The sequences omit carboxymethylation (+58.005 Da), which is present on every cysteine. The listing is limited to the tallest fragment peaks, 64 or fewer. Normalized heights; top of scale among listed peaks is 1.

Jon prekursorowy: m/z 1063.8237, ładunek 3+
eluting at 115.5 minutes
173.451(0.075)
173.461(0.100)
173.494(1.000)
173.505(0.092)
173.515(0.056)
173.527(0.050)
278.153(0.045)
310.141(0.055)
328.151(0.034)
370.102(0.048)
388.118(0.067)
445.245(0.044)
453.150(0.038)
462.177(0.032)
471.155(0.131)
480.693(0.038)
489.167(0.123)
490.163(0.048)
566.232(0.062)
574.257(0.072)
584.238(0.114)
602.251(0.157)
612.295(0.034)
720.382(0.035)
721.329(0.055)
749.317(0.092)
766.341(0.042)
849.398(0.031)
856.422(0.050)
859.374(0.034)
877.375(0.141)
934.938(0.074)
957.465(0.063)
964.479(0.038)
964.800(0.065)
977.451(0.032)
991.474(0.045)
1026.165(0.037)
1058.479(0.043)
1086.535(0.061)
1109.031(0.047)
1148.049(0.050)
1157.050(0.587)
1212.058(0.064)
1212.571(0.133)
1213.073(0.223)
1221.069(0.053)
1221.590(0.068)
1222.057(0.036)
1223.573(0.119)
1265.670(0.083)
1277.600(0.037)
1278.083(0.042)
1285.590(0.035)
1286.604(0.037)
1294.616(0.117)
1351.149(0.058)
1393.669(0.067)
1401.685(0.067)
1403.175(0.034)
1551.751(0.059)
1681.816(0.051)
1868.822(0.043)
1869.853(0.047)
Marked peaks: 1157.050: y21++, 1213.073: y22-NH3++ 13C, 602.251: b5+, 877.375: b7+, 1212.571: y22-NH3++, 471.155: b4-H2O+, 489.167: b4+, 1223.573: y10+, 1294.616: y23++, 584.238: b5-H2O+, 749.317: b6+, 934.938: y17++, 574.257: a5+, 388.118: b3+, 1393.669: y12+, 1401.685: y25++, 1212.058: y22-H2O++, 957.465: y8+, 1086.535: y9+, 1551.751: y14+, 1351.149: y24++, 310.141: internal-PET-H2O, 1221.069: y22++, 856.422: y7+, 1148.049: y21-H2O++, 370.102: b3-H2O+, 278.153: y2+, 991.474: y18++, 445.245: internal-PSFI, 1868.822: y17+, 1285.590: y23-H2O++, 612.295: y10++, 328.151: internal-PET, 859.374: b7-H2O+
Candidates: {"CPETLFQPSFIGMESAGIHETTYNSIMK": "99%"}
Theoretical neutral mass: 3188.4505 Da
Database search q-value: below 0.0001
Residues the ladder does not order: C1-E3, P8-F10, G12-E14, S15-A16, G17-I18, T22-I26, M27-K28

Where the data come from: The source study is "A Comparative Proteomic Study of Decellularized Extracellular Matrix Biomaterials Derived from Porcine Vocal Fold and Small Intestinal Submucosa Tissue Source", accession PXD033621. The sample comes from Sus scrofa. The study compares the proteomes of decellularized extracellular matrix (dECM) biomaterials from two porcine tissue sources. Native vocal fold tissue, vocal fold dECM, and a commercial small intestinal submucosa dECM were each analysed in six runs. Recorded for this sample: material: vocal fold; treatment: native (not decellularized). Digested with trypsin. Mass spectrometer used: Orbitrap Fusion.